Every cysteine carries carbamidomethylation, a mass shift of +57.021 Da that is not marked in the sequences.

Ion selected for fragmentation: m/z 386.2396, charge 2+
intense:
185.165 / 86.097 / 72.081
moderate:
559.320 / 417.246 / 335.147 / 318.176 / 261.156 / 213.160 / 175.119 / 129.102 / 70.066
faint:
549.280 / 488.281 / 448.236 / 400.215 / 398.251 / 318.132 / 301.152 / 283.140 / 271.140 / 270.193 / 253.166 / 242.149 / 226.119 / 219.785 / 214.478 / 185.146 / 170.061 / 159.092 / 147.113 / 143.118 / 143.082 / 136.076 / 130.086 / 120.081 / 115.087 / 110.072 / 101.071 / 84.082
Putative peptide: LVAAVGNK (confidence 99%)
Elemental formula: C34H62N10O10
Calculated monoisotopic mass: 770.4650 Da
Error: -0.5 ppm
Matched intensity: 76%
Species: Dreissena polymorpha
Neutral mass: 770.465 Da
Order not shown by the fragments: L1-V2
Annotation: 72.08 = imm. V | 84.08 = imm. K-NH3 | 86.10 = imm. L/I | 115.09 = int. AA-CO | 129.10 = y1-H2O+ | 130.09 = y1-NH3+ | 143.08 = int. AA | 147.11 = y1+ | 185.17 = a2+ | 213.16 = b2+ | 242.15 = int. VAA | 261.16 = y2+ | 271.14 = int. VGN | 301.15 = y3-NH3+ | 318.18 = y3+ | 400.22 = y4-NH3+ | 417.25 = y4+ | 488.28 = y5+ | 559.32 = y6+

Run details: Organism(s): Dreissena polymorpha. The proteins underwent trypsin digestion. The mass spectrometer used for acquisition was Q Exactive HF.